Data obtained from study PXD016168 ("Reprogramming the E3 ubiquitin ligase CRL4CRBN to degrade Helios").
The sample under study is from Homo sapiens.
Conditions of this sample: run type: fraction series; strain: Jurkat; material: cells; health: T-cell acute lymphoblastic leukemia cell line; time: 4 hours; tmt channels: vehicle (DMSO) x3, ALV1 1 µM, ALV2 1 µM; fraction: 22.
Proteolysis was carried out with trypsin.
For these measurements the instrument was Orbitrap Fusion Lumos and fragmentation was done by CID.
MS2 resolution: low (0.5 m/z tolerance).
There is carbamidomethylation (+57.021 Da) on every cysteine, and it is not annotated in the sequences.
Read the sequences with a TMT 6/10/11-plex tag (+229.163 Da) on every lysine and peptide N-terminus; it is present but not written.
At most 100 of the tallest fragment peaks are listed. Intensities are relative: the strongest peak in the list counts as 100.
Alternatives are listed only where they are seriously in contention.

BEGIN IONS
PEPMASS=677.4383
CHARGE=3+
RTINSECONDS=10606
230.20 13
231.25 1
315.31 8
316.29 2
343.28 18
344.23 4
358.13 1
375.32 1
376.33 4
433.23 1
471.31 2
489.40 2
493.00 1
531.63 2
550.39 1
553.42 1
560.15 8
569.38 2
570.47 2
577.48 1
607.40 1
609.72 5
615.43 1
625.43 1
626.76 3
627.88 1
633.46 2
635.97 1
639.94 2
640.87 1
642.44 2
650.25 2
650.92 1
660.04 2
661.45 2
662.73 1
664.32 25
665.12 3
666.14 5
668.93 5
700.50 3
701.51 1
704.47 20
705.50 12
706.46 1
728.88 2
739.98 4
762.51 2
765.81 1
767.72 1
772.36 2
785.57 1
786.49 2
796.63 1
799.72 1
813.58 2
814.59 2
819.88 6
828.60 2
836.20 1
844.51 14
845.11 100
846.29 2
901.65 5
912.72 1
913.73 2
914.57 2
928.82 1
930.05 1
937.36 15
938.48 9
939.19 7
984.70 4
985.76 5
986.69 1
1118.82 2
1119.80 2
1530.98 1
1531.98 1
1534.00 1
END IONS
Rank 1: IPLFLVGKPGSSK (prob. 0.99)
Chemical formula: C88[13C]12H167N18[15N]3O22 | Share of listed intensity explained: 33% | Organism: Homo sapiens | Order not fixed by the main ion series: P2-F4, G7-K8, P9-S12
Fragment assignments: a1 at 315.31, b1 at 343.28, y1 at 376.33, y7++ at 560.15, y8++ at 609.72, b8++ at 664.32, y9++ at 666.14, b4 at 700.50, b4 13C at 701.51, y5 at 704.47, y5 13C at 705.50, y12++ at 844.51, y7 at 1118.82